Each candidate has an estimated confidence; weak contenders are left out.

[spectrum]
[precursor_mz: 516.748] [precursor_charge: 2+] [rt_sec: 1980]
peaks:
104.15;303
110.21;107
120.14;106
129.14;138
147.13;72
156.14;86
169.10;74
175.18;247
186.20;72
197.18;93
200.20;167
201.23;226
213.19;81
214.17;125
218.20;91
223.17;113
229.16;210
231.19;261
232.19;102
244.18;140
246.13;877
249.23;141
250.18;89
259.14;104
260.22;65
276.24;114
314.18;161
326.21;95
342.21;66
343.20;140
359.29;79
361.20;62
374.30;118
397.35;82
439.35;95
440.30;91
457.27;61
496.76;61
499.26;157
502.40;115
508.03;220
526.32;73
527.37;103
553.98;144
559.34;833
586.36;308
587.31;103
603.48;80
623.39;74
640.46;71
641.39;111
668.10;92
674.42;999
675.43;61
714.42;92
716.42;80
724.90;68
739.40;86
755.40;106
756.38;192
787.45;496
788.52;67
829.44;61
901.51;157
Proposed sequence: MNIN[Deamidated]GGAAQR
How sure: confident
Share of listed intensity explained: 47% | Backbone bonds with an ion: 7 of 9 | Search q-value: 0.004 | Residues the ladder does not order: G6-A7, A8-Q9
Peaks accounted for:
y1	175.18
a2	218.20
b2-NH3	229.16
b2	246.13
b3-NH3	342.21
b3	359.29
y3	374.30
b4-NH3	457.27
y5	502.40
parent-H2O 2+	508.03
y6	559.34
b7-H2O	641.39
y7	674.42
y7 M+1	675.43
y8	787.45
y8 M+1	788.52
y9	901.51

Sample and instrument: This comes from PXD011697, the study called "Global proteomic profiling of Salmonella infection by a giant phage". Sampled organism(s): Salmonella phage SPN3US. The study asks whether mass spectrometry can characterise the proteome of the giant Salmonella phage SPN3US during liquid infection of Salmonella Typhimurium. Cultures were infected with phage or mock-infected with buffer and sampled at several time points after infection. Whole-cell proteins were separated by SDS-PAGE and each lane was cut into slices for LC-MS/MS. Recorded for this sample: material: cells; medium: M9CA medium with glucose. Proteolysis: trypsin. Mass spectrometer: Orbitrap Fusion Lumos. MS2 resolution: low (0.5 m/z tolerance).